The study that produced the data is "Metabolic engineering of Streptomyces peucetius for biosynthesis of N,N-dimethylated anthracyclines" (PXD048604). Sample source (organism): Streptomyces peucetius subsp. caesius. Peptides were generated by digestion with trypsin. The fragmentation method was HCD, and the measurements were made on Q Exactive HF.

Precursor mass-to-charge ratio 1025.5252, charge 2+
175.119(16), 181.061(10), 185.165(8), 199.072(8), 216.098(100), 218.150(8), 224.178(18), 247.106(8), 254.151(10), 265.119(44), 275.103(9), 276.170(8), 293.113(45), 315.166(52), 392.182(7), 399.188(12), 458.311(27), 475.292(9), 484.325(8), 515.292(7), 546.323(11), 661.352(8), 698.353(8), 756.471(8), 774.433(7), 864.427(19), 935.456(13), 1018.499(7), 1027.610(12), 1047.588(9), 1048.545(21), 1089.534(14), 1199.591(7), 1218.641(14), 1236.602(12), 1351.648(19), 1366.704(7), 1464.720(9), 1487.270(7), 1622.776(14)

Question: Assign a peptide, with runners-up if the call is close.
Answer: SQVIGTIDFADEIDASAVAK [0.99]

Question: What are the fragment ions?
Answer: 218.150 [y2]; 475.292 [y5]; 546.323 [y6]; 661.352 [y7]; 774.433 [y8]; 1018.499 [y10]; 1089.534 [y11]; 1236.602 [y12]; 1351.648 [y13]; 1464.720 [y14]; 1622.776 [y16]; 216.098 [b2]; 315.166 [b3]; 199.072 [b2-NH3]

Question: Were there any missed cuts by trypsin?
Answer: Zero.

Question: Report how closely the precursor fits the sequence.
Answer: Calculated m/z: 1025.5206; error: +4.5 ppm.

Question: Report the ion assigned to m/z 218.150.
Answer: The peak at m/z 218.150 belongs to y2, i.e. the last 2 residues (AK), charge 1+.